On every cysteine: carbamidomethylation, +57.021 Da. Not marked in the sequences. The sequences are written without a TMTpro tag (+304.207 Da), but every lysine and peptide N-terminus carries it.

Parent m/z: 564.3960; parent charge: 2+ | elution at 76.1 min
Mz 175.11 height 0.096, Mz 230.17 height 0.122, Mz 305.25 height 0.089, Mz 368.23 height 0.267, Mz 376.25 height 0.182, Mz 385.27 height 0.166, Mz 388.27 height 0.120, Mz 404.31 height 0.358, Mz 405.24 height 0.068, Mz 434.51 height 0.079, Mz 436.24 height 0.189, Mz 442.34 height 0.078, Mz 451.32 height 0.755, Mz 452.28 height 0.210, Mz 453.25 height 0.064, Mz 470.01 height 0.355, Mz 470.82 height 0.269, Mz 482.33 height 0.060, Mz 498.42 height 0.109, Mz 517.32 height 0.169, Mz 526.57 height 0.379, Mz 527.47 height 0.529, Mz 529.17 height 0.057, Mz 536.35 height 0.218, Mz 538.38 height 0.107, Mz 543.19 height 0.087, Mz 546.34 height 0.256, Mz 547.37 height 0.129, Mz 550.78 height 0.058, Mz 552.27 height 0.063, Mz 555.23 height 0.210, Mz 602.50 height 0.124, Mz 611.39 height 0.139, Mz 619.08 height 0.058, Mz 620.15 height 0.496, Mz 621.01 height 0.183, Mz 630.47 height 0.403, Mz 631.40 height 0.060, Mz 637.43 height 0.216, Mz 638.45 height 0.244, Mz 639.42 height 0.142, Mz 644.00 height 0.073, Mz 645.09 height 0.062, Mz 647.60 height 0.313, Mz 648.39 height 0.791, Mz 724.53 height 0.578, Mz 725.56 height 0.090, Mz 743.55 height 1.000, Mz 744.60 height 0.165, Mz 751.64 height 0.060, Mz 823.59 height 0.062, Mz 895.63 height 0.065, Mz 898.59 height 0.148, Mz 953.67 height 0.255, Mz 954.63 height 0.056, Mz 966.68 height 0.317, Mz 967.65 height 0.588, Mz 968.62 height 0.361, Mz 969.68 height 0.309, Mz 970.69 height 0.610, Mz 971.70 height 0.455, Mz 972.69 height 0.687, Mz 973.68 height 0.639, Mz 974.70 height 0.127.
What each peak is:
mz,ion
175.11,y1
385.27,y3
498.42,y4
611.39,y5
724.53,y6
404.31,b1
517.32,b2
630.47,b3
743.55,b4
953.67,b6
368.23,y3-NH3
376.25,a1
602.50,a3
555.23,precursor-H2O++
405.24,b1 13C
631.40,b3 13C
744.60,b4 13C
954.63,b6 13C
Proposed peptide: VILILPR, 0.30; or VLLLLPR, 0.30; or VILLLPR, 0.30
Neutral mass: 1126.777 Da

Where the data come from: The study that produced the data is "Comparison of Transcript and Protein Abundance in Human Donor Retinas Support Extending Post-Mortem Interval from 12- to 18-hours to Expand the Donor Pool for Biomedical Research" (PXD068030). Organism(s): Homo sapiens. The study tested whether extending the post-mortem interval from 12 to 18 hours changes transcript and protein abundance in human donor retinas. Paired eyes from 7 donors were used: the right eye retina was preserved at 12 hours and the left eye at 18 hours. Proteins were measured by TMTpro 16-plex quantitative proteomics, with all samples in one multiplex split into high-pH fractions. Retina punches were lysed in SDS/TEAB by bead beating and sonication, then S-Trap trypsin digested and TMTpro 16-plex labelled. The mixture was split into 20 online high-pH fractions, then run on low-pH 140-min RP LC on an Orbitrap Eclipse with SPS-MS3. Sample details: material: retina (macular punch inferior to fovea); mixed in multiplex: post-mortem interval 12 h and 18 h, 7 donors; fraction: high pH fraction 34% acetonitrile. Protein digestion was performed with trypsin. Setup: Orbitrap Eclipse, CID. The fragment scans are low resolution (about ±0.5 m/z).